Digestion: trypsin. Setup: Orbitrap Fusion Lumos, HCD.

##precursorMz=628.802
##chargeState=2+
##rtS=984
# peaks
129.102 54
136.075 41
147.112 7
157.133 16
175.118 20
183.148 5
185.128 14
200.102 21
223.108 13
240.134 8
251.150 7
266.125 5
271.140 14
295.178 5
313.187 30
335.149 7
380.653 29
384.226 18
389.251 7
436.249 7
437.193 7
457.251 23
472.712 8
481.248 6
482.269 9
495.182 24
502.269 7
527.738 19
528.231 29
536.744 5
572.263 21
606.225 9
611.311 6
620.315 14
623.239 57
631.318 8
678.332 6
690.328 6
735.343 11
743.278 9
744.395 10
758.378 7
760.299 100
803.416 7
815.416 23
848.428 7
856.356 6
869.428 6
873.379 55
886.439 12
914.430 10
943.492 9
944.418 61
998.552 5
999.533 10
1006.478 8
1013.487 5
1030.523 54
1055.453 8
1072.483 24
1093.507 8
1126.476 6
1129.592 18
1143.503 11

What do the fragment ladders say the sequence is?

The precursor is at m/z 628.802, its charge is 2+, and its neutral mass is 1255.589 Da.

y ions read from the C-terminal end; the starting point is water plus a proton (19.018):
y1 175.118: +156.100 = R
y2 335.149: +160.031 = C(+57.02)
y3 495.182: +160.033 = C(+57.02)
y4 623.239: +128.057 = Q
y5 760.299: +137.060 = H
y6 873.379: +113.080 = L/I
y7 944.418: +71.039 = A
y8 1072.483: +128.065 = Q
y9 1143.503: +71.020 = A
Spacing between the final y ion and MH+: 113.09 = L/I

With a proton (1.007) as the starting point, the b ladder from the N-terminus reads:
b2 185.128: +184.121 = a gap, perhaps A + L/I
b3 313.187: +128.059 = Q
b4 384.226: +71.039 = A

Matched to LAQALHQC[+57.0215]C[+57.0215]R, 1255.591 Da calc. The ladders do not distinguish L from I.

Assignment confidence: 99%
Matched peaks: 157.133 a2, 175.118 y1, 185.128 b2, 200.102 int. AQ, 251.150 int. LH, 266.125 int. HQ, 271.140 int. AQA, 295.178 b3-H2O, 313.187 b3, 335.149 y2, 380.653 y5++, 384.226 b4, 437.193 y6++, 472.712 y7++, 495.182 y3, 528.231 y8-NH3++, 536.744 y8++, 572.263 y9++, 623.239 y4, 743.278 y5-NH3, 760.299 y5, 856.356 y6-NH3, 873.379 y6, 944.418 y7, 1055.453 y8-NH3, 1072.483 y8, 1126.476 y9-NH3, 1143.503 y9
Probably mixed in: KVSQALEQQAR, 2+, precursor 629.35. Ions: 631.318 y5, 744.395 y6, 943.492 y8, 1030.523 y9, 1129.592 y10